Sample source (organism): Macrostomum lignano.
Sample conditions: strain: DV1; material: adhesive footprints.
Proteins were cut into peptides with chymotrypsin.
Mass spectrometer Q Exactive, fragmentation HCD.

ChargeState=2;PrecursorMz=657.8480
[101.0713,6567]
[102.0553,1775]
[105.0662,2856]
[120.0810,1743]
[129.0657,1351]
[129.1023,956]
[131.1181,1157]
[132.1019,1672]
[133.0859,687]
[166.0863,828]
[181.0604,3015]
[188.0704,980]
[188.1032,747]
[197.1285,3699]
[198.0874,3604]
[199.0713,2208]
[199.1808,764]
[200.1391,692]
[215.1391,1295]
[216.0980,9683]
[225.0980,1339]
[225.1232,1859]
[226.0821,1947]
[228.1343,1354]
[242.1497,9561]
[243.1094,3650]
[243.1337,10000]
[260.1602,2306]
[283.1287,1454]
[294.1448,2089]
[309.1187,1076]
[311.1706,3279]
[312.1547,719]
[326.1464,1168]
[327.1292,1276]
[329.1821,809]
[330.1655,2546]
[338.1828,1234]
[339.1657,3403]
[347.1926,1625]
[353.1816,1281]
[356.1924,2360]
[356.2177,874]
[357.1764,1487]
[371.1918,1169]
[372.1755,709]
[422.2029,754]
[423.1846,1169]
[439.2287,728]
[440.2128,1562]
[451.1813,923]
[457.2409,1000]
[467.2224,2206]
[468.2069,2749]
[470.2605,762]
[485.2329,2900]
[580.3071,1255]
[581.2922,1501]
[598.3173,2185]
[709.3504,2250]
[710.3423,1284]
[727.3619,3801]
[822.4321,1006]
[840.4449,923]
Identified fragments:
132.1019 y1 +L
260.1602 y2 +Q
347.1926 y3 +S
243.1094 b2 +QN
356.1924 b3 +L
485.2329 b4 +E
598.3173 b5 +I
727.3619 b6 +E
840.4449 b7 +L
242.1497 y2-H2O
243.1337 y2-NH3
329.1821 y3-H2O
330.1655 y3-NH3
457.2409 y4-H2O
225.0980 b2-H2O
226.0821 b2-NH3
338.1828 b3-H2O
339.1657 b3-NH3
467.2224 b4-H2O
468.2069 b4-NH3
580.3071 b5-H2O
581.2922 b5-NH3
709.3504 b6-H2O
822.4321 b7-H2O
101.0713 a1
188.1032 int(QS-CO)
198.0874 int(QS-H2O)
200.1391 int(NL-CO)
216.0980 int(QS)
228.1343 int(NL)
353.1816 int(ELQ-H2O)
356.2177 int(LEI)
357.1764 int(NLE)
371.1918 int(ELQ)
372.1755 int(EIE)
470.2605 int(NLEI)
102.0553 imm(E)
Plausible peptides:
1. QNLEIELQSQL [0.99]
Mods: none | Molecular formula: C56H95N15O21 | Monoisotopic mass: 1313.6827 Da | Explained intensity: 70% | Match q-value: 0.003 | Source protein: Keratin, type I cytoskeletal 14 (KRT14, P02533) | Residues: 339-349 | Precursor neutral mass: 1313.681 Da | Residues the ladder does not order: Q1-N2